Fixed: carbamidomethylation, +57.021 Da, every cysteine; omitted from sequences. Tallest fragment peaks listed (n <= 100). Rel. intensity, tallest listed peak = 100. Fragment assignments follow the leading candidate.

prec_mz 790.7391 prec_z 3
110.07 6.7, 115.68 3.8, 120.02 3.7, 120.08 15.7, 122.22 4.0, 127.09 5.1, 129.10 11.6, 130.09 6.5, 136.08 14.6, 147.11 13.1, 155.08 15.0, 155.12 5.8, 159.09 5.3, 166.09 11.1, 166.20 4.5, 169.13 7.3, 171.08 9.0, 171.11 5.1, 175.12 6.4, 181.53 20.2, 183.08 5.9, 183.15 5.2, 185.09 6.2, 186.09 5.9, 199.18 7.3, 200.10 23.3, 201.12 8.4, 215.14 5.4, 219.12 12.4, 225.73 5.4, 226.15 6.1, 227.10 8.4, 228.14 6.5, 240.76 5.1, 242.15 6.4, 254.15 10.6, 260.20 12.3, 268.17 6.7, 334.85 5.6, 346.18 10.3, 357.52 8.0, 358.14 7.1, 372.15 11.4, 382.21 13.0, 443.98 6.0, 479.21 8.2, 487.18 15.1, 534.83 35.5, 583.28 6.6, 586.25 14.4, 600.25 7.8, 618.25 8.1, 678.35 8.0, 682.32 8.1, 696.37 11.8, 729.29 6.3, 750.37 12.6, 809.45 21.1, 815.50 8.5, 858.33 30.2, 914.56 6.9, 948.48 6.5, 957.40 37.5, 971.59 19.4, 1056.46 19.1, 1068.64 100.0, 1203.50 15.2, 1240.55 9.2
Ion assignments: 127.09 internal-PG-CO | 129.10 y1-H2O | 130.09 y1-NH3 | 147.11 y1 | 155.08 internal-PG | 183.08 b2-NH3 | 186.09 internal-QG | 200.10 b2 | 201.12 internal-SL | 228.14 internal-VQ | 254.15 internal-VPG | 260.20 y2 | 346.18 internal-VVM[Oxidation] | 372.15 b4 | 382.21 internal-PGVQ | 487.18 internal-PMEE | 534.83 y10++ | 586.25 internal-PMEEV | 600.25 b6 | 729.29 b7 | 815.50 y7 | 858.33 b8 | 914.56 y8 | 957.40 b9 | 971.59 y9 | 1056.46 b10 | 1068.64 y10 | 1203.50 b11
Peptide candidates:
1. AQGDPMEEVVM[Oxidation]VPGVQNSLLLK: 99%
Modified residues: oxidation on M11 | Precursor error: -0.7 ppm | Matched intensity: 59% | Bond coverage: 14 of 21 | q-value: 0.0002 | Stretches of unproven order: A1-Q2, G3-D4, P5-M6, Q16-L20

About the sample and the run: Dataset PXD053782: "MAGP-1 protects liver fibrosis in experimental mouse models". The sample material stems from Mus musculus. The study asks how loss of the microfibril protein MFAP-2 affects the extracellular matrix in fibrotic mouse liver. Livers from Mfap2 knockout mice and wild-type littermates, both given carbon tetrachloride (CCl4) for 8 weeks, were decellularized, and the insoluble matrisome of the scaffolds was compared by label-free proteomics. Liver decellularized with NaCl then SDS and acetone wash; reduced, alkylated, PNGase F deglycosylated, digested with Lys-C and trypsin, C18 desalted; nanoLC on C18 column, Orbitrap Eclipse with FAIMS, label-free DDA with HCD. Sample details: material: liver extracellular matrix scaffold; genotype: wild type (Mfap2+/+ littermate); treatment: carbon tetrachloride (CCl4) injection; time: 8 weeks of CCl4; extract: decellularized insoluble matrix, in-solution digest. Digestion enzyme: trypsin. Peptides were fragmented with HCD.